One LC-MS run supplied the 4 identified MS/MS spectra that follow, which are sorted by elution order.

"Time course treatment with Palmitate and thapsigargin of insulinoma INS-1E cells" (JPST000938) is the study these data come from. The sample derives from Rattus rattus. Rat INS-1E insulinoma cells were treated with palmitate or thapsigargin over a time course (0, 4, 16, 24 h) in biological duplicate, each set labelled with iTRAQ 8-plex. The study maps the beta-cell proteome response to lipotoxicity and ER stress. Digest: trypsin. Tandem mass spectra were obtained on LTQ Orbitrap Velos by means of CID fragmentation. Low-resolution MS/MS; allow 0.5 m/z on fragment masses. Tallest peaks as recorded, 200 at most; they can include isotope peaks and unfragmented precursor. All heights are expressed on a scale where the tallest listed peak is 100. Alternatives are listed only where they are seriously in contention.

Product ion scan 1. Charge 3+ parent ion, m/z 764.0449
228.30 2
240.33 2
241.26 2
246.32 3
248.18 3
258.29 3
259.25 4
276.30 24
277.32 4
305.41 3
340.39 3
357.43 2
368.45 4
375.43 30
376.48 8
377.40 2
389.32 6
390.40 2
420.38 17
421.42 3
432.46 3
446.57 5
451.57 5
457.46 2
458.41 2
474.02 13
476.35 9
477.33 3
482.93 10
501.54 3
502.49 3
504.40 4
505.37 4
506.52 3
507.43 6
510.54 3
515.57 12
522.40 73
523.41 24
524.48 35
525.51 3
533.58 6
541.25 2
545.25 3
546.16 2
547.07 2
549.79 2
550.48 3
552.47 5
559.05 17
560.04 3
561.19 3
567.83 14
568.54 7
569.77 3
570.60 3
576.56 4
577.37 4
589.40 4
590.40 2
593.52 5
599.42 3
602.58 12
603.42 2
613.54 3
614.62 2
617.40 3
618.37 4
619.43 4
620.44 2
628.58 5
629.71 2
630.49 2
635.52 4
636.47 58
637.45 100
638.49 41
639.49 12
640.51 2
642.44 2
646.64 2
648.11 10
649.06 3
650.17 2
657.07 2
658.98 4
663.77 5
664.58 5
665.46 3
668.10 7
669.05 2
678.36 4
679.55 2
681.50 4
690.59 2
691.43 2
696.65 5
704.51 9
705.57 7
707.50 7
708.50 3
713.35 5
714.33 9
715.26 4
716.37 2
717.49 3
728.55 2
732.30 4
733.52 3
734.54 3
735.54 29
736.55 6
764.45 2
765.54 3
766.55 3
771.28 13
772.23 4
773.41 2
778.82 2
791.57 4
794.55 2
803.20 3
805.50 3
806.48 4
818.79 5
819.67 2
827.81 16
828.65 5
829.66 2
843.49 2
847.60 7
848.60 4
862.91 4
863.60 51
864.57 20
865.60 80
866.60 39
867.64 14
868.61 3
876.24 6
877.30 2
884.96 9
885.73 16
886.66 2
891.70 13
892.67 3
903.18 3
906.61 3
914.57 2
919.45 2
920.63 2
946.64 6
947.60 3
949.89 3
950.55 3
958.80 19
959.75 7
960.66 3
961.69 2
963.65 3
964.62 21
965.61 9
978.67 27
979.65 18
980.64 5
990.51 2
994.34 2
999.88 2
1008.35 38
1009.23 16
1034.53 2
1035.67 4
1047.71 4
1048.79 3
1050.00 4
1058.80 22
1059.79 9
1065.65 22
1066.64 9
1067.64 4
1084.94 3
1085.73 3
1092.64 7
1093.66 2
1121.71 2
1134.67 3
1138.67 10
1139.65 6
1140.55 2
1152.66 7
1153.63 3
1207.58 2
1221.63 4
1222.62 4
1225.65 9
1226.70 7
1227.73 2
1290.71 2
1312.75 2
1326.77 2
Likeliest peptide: (+304.21)-DSEVQTTSC(+57.02)LDLDFVTR (0.99)
Modified residues: an iTRAQ 8-plex tag on the N-terminus and carbamidomethylation on C9
Monoisotopic mass: 2289.1101 Da
Error: +1.2 ppm
Observed mass: 2289.113 Da
Residues whose order the peaks leave open: none
Assignments: 276.30 = y2+ | 375.43 = y3+ | 376.48 = y3+ 13C | 420.38 = b1+ | 421.42 = b1+ 13C | 482.93 = b6++ | 507.43 = b2+ | 522.40 = y4+ | 523.41 = y4+ 13C | 636.47 = b3+ | 637.45 = y5+ | 638.49 = y5+ 13C | 648.11 = b9-H2O++ | 704.51 = b10-H2O++ | 714.33 = y12++ | 735.54 = b4+ | 736.55 = b4+ 13C | 771.28 = b11++ | 827.81 = b12++ or y14++ | 863.60 = b5+ | 864.57 = b5+ 13C | 865.60 = y7+ | 866.60 = y7+ 13C | 884.96 = b13++ | 958.80 = b14++ | 964.62 = b6+ | 965.61 = b6+ 13C | 978.67 = y8+ | 979.65 = y8+ 13C | 1008.35 = b15++ | 1058.80 = b16++ | 1065.65 = b7+ | 1066.64 = b7+ 13C | 1138.67 = y9+ | 1139.65 = y9+ 13C | 1152.66 = b8+ | 1153.63 = b8+ 13C | 1225.65 = y10+ | 1226.70 = y10+ 13C | 1312.75 = b9+ | 1326.77 = y11+

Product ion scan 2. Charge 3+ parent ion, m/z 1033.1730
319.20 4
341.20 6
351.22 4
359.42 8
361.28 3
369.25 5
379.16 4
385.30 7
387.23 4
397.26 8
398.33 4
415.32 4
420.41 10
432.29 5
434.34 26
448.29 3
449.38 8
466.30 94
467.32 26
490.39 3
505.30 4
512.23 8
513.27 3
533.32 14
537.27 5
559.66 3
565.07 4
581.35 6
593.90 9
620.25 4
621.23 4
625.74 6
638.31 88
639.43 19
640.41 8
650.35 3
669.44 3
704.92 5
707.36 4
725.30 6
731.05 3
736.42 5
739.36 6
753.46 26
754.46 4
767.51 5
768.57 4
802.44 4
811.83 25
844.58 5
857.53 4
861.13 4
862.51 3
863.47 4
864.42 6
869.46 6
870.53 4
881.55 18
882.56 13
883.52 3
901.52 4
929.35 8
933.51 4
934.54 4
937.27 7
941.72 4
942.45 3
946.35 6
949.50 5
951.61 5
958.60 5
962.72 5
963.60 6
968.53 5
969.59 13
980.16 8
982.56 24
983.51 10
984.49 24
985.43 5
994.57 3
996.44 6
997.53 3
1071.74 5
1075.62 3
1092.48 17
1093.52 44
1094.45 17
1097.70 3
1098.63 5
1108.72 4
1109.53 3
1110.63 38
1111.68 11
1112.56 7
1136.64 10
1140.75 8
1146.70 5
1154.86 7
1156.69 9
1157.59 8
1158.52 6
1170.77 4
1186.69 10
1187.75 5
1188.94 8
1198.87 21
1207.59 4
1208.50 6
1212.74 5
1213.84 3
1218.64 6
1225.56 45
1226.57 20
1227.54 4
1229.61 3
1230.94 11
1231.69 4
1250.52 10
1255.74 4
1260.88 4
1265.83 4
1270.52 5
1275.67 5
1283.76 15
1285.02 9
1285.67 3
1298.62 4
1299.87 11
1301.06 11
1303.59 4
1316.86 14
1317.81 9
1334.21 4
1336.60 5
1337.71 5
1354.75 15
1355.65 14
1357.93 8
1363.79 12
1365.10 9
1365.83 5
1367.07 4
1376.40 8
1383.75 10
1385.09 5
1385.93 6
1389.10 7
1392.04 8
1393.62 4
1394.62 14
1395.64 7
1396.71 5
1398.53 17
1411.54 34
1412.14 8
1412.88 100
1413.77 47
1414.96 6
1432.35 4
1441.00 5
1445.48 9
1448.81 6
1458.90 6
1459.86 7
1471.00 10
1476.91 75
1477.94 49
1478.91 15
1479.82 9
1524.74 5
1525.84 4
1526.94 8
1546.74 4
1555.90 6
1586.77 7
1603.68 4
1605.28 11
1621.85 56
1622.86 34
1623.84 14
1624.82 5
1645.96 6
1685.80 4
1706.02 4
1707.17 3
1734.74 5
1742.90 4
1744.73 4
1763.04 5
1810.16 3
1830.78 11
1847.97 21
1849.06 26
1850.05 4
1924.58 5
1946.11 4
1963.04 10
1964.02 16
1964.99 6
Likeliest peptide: (+304.21)-EVIM(+15.99)RADDLLPLGEDQTQDGDFGSR (0.99)
Modified residues: an iTRAQ 8-plex tag on the N-terminus and oxidation on M4
Monoisotopic mass: 3096.4977 Da
Error: -0.2 ppm
Observed mass: 3096.497 Da
Residues whose order the peaks leave open: I3-D7, G23-R25
Assignments: 319.20 = y3+ | 434.34 = b1+ | 448.29 = y4-H2O+ | 449.38 = y4-NH3+ | 466.30 = y4+ | 467.32 = y4+ 13C | 533.32 = b2+ | 581.35 = y5+ | 638.31 = y6+ | 639.43 = y6+ 13C | 736.42 = y7-NH3+ | 753.46 = y7+ | 754.46 = y7+ 13C | 811.83 = y15++ | 881.55 = y8+ | 882.56 = y8+ 13C | 982.56 = y9+ | 983.51 = y9+ 13C | 994.57 = b15++ | 1092.48 = y10-H2O+ | 1093.52 = y10-NH3+ | 1094.45 = y10-NH3+ 13C | 1110.63 = y10+ | 1111.68 = y10+ 13C | 1207.59 = y11-H2O+ | 1225.56 = y11+ | 1230.94 = b19++ | 1316.86 = b21++ | 1354.75 = y12+ | 1355.65 = y12+ 13C | 1363.79 = b9+ | 1394.62 = y13-NH3+ | 1395.64 = y13-NH3+ 13C | 1411.54 = y13+ | 1458.90 = b10-H2O+ | 1459.86 = b10-NH3+ | 1476.91 = b10+ | 1477.94 = b10+ 13C | 1524.74 = y14+ | 1525.84 = y14+ 13C | 1555.90 = b11-H2O+ | 1621.85 = y15+ | 1622.86 = y15+ 13C | 1847.97 = y17+ | 1849.06 = y17+ 13C | 1963.04 = y18+

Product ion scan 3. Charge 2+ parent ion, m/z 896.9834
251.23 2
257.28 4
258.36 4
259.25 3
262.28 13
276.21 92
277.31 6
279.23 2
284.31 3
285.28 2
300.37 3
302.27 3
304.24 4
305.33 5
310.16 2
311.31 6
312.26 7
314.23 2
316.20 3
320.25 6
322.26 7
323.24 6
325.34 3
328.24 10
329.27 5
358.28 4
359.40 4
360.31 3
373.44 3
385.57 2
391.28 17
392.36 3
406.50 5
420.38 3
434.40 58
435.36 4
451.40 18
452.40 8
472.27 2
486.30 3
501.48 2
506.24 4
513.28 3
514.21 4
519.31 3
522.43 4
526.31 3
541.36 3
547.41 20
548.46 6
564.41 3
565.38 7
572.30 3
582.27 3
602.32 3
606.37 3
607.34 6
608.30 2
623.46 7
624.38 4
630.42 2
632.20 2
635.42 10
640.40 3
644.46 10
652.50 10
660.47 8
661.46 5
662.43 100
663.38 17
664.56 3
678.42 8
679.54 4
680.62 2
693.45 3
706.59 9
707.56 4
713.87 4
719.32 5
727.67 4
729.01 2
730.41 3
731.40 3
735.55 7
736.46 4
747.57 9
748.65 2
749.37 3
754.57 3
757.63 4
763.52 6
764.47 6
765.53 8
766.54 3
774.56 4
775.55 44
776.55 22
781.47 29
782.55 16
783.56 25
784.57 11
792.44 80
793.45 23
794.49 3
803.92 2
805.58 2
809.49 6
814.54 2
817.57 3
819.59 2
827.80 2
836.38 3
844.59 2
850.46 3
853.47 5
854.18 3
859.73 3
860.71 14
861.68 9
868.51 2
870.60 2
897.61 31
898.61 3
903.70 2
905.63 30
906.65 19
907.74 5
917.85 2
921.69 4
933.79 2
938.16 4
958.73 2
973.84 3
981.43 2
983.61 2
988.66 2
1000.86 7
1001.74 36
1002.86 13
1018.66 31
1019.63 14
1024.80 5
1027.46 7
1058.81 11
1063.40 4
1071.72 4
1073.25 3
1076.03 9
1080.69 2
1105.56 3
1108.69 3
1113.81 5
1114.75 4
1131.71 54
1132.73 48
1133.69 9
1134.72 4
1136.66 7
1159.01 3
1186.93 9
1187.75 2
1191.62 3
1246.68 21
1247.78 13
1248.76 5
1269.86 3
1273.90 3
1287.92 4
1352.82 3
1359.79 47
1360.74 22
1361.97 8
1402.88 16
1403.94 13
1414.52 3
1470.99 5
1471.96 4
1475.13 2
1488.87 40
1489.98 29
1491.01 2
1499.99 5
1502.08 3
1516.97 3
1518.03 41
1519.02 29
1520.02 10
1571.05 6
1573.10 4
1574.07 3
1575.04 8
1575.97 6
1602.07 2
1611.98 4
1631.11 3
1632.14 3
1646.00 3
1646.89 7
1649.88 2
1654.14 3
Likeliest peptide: (+304.21)-EIDLLLGQTDDTR (0.99)
Modified residues: an iTRAQ 8-plex tag on the N-terminus
Monoisotopic mass: 1791.9521 Da
Error: +0.1 ppm
Observed mass: 1791.952 Da
Residues whose order the peaks leave open: T12-R13
Assignments: 276.21 = y2+ | 391.28 = y3+ | 392.36 = y3+ 13C | 434.40 = b1+ | 435.36 = b1+ 13C | 506.24 = y4+ | 547.41 = b2+ | 548.46 = b2+ 13C | 607.34 = y5+ | 608.30 = y5+ 13C | 644.46 = b3-H2O+ | 662.43 = b3+ | 663.38 = b3+ 13C | 747.57 = a4+ | 757.63 = b4-H2O+ | 775.55 = b4+ | 776.55 = b4+ 13C | 792.44 = y7+ | 793.45 = y7+ 13C | 860.71 = a5+ | 870.60 = b5-H2O+ | 905.63 = y8+ | 906.65 = y8+ 13C | 1001.74 = b6+ | 1002.86 = b6+ 13C | 1018.66 = y9+ | 1019.63 = y9+ 13C | 1058.81 = b7+ | 1131.71 = y10+ | 1132.73 = y10+ 13C | 1186.93 = b8+ | 1187.75 = b8+ 13C | 1246.68 = y11+ | 1247.78 = y11+ 13C | 1269.86 = b9-H2O+ | 1287.92 = b9+ | 1359.79 = y12+ | 1360.74 = y12+ 13C | 1402.88 = b10+ | 1403.94 = b10+ 13C | 1518.03 = b11+ | 1519.02 = b11+ 13C

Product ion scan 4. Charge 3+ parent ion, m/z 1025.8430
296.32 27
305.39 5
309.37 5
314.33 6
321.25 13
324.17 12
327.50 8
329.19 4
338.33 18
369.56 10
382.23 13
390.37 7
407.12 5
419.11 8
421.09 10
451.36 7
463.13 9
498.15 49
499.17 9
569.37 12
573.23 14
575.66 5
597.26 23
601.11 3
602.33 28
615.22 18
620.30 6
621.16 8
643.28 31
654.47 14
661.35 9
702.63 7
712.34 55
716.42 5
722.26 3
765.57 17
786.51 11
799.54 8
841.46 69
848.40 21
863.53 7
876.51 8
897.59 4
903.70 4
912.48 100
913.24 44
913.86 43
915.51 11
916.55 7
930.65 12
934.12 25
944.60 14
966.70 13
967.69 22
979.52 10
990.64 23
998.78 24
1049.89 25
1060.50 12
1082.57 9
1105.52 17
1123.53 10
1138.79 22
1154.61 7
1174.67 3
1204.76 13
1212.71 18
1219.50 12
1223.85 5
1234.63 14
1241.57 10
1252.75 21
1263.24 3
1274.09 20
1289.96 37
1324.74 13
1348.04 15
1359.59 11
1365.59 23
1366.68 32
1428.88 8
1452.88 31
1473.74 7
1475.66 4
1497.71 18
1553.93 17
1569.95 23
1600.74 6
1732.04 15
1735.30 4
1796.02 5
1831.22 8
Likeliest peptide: (+304.21)-LM(+15.99)AESTGLELSDEVAALLAEDVC(+57.02)YR (0.99)
Modified residues: an iTRAQ 8-plex tag on the N-terminus, oxidation on M2 and carbamidomethylation on C23
Monoisotopic mass: 3074.5095 Da
Error: -0.7 ppm
Observed mass: 3074.507 Da
Residues whose order the peaks leave open: L1-E4, S5-L8, L10-S11, D12-V14, Y24-R25
Assignments: 321.25 = y2-NH3+ | 338.33 = y2+ | 390.37 = a1+ | 498.15 = y3+ | 499.17 = y3+ 13C | 597.26 = y4+ | 712.34 = y5+ | 765.57 = b4+ | 841.46 = y6+ | 903.70 = y16-H2O++ | 912.48 = y7+ | 934.12 = b15++ | 1082.57 = b18++ | 1123.53 = b8+ | 1138.79 = y9+ | 1234.63 = b9-H2O+ | 1252.75 = b9+ | 1289.96 = b22++ | 1452.88 = b11+ | 1796.02 = b14+